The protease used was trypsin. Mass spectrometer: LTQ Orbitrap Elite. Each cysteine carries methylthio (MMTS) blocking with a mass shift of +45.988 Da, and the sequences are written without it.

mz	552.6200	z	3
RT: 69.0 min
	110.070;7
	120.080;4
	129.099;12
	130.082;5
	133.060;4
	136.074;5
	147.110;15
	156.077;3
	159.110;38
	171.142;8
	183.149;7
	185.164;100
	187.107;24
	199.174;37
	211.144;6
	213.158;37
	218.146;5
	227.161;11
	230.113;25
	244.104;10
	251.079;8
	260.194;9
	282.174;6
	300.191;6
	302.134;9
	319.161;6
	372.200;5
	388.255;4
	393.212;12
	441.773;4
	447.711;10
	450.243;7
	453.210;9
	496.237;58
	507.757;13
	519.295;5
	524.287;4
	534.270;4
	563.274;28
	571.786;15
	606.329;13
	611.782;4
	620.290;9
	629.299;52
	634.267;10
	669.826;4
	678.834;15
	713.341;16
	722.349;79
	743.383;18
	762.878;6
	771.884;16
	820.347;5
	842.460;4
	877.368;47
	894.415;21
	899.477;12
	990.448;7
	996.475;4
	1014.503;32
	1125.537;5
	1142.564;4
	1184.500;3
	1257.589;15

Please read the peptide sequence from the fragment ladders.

For the precursor at m/z 552.6200 in charge state 3+, the neutral mass is 1654.838 Da.

From the C-terminus, the y series, with water plus one proton (19.018) as its origin:
y2 260.194: +241.176 = possibly K + L/I
y3 388.255: +128.061 = Q
y4 519.295: +131.040 = M
y5 606.329: +87.034 = S
y6 743.383: +137.054 = H
y7 842.460: +99.077 = V
y8 899.477: +57.017 = G
y9 1014.503: +115.026 = possibly D
y10 1142.564: +128.061 = Q
y11 1257.589: +115.025 = D
Last y -> MH+ (whole peptide): 398.26 = an unresolved gap

From the N-terminus, the b series, with one proton (1.007) as its origin:
b2 213.158: +212.151 = possibly L/I + V
b3 300.191: +87.033 = S

From b 300.191, y 1257.589 and the neutral mass: 99.07 = V

Result: {212.151}SVDQ{115.026}GVHSMQ{241.176}, incomplete where a mass is shown.

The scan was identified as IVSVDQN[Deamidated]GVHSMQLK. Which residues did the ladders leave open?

IV accounts for the 212.151 gap (calc. 212.152).
N[Deamidated] accounts for the 115.026 gap (calc. 115.027).
LK accounts for the 241.176 gap (calc. 241.179).
The peptide's calculated mass is 1654.835 Da.

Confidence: confident, 99%
Fragment annotation: 110.07 H immonium, 185.16 a2, 187.11 int VS, 213.16 b2, 260.19 y2, 300.19 b3, 302.13 int SVD, 372.20 y6++, 388.26 y3, 450.24 y8++, 507.76 y9++, 519.30 y4, 563.27 y10-NH3++, 571.79 y10++, 606.33 y5, 620.29 y11-H2O++, 629.30 y11++, 669.83 y12-H2O++, 678.83 y12++, 713.34 y13-H2O++, 722.35 y13++, 743.38 y6, 762.88 y14-H2O++, 771.88 y14++, 842.46 y7, 899.48 y8, 1014.50 y9, 1125.54 y10-NH3, 1142.56 y10, 1257.59 y11